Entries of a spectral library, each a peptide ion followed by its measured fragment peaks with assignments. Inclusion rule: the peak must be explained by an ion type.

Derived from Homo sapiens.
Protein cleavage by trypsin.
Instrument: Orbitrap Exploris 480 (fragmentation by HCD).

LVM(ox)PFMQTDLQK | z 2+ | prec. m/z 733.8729
185.164	50	a2+
213.159	59	b2+
360.195	24	b3+
388.252	13	y3+
595.794	17	y10-CH4SO++
604.328	20	b5+
627.802	16	y10++
701.871	12	p-CH4SO++
863.427	22	b7+
1010.500	14	y8+
1107.551	100	y9+
1190.583	13	y10-CH4SO+
How sure: near certain

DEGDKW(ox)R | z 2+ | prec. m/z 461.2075
102.055	14	imm(E)
175.119	30	y1+
217.082	79	a2+
245.077	30	b2+
310.661	6	y4++
330.164	5	y5-H2O++
339.172	54	y5++
377.193	24	y2+
394.688	63	y6-H2O++
403.693	27	y6++
452.198	9	p-H2O++
452.694	16	p-NH3++
505.288	48	y3+
620.317	16	y4+
677.336	100	y5+
806.379	5	y6+
How sure: very likely